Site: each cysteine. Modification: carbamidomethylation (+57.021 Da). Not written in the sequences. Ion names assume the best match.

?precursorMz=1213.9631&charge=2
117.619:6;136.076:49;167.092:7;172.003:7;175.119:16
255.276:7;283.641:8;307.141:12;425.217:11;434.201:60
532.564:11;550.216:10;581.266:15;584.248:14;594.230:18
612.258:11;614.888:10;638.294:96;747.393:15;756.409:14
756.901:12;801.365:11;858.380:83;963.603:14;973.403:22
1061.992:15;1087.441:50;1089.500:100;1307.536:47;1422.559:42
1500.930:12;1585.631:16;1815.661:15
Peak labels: 175.12 y1 | 434.20 y4 | 581.27 y5 | 638.29 y6 | 801.37 y7 | 858.38 y8 | 973.40 y9 | 1087.44 y10 | 1307.54 y12 | 1422.56 y13 | 1585.63 y14 | 1815.66 y16 | 594.23 b7-H2O | 136.08 immonium Y
Likeliest peptide: GGGYGGYDDYN[Deamidated]GYNDGYGFGSDR (very high, 99%)
Mods: deamidation on N11
Chemical formula: C105H131N27O41
Calculated mass: 2425.8996 Da
Error: +5.0 ppm
Matched intensity: 64%
From protein: Heterogeneous nuclear ribonucleoprotein H (HNRNPH1, P31943)
Protein positions: 237-259
Neutral mass: 2425.912 Da

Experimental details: The sample was taken from Homo sapiens. Precursor fragmentation: HCD.